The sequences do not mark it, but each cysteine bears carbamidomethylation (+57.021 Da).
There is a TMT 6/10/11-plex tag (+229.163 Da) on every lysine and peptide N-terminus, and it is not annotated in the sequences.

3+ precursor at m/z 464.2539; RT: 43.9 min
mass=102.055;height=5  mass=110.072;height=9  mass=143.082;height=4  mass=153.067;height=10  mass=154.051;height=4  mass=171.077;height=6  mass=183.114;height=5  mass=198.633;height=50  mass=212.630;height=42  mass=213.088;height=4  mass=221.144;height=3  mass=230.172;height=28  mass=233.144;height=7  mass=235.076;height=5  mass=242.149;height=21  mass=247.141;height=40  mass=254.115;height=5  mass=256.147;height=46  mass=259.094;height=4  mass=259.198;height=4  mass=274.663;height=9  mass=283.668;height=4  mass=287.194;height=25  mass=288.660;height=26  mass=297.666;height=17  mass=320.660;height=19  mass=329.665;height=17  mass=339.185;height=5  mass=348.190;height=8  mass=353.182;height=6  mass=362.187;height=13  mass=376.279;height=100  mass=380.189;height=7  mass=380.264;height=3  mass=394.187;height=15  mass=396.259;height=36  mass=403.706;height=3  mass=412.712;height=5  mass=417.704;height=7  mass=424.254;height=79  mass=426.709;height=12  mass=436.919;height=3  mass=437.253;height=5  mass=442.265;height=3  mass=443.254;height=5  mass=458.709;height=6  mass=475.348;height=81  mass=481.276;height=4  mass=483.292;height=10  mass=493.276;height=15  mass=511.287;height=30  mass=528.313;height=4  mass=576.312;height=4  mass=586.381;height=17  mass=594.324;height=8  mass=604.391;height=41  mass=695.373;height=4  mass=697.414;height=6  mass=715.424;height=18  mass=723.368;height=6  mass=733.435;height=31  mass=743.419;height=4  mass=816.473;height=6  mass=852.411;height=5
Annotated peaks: {"y_1+": 376.279, "y_2+": 475.348, "b_2+": 424.254, "b_3++": 256.147, "b_2++": 212.630, "y_3+": 604.391, "b_3-H2O++": 247.141, "a_2+": 396.259, "y_4+": 733.435, "b_3+": 511.287, "whole tag": 230.172, "b_1+": 287.194, "b_4-H2O++": 320.660, "y_4-H2O+": 715.424, "b_4++": 329.665, "y_3-H2O+": 586.381, "b_3-H2O+": 493.276, "b_5++": 394.187, "a_3+": 483.292, "imm(H)": 110.072, "b_4-CH4SO+": 594.324, "b_5-CH4SO+": 723.368, "y_5-CH4SO+": 816.473, "b_6++": 458.709, "imm(E)": 102.055, "int. SM(ox)": 235.076, "b_6-CH4SO+": 852.411, "a_1+": 259.198, "int. EE": 259.094}
Rank 1: GHSM(ox)EEVK
Posterior probability: 99%
Monoisotopic mass: 1389.7328 Da
Error: +5.1 ppm
Explained intensity: 72%
Protein's organism: Desulfitobacterium hafniense
Stretches of unproven order: none

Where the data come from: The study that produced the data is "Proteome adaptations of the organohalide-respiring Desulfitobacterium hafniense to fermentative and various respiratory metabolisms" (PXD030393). Sample: Desulfitobacterium hafniense DCB-2. The protease used was trypsin. Spectra were acquired by HCD fragmentation; the instrument was Orbitrap Fusion Lumos.